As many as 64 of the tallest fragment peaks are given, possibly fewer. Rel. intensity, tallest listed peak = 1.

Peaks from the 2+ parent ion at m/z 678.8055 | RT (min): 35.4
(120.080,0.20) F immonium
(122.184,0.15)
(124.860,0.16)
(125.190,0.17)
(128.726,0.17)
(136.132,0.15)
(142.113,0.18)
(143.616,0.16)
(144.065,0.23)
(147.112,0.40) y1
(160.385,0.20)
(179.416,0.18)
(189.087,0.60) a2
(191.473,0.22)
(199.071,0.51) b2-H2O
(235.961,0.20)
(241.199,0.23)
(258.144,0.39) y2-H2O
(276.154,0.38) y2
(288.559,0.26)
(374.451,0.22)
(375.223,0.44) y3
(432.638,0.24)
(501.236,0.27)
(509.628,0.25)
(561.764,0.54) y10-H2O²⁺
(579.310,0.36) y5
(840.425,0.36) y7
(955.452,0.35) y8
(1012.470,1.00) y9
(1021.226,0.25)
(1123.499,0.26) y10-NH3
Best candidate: DTQGDFNGFVEK
Conf.: 0.99
Mods: none
Matched intensity: 60%
Cleavages seen: 7 of 11
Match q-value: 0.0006
Protein: Uncharacterized protein (Fjoh_4544, A5FB78)
Species: Flavobacterium johnsoniae
Observed mass: 1355.596 Da

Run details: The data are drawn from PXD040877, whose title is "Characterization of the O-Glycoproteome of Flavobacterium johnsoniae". Taxonomy: Flavobacterium johnsoniae UW101. Sample details: strain: UW101; extract: SDS-PAGE gel bands, trypsin digest. Protein cleavage by trypsin. MS instrument: Orbitrap Fusion Lumos.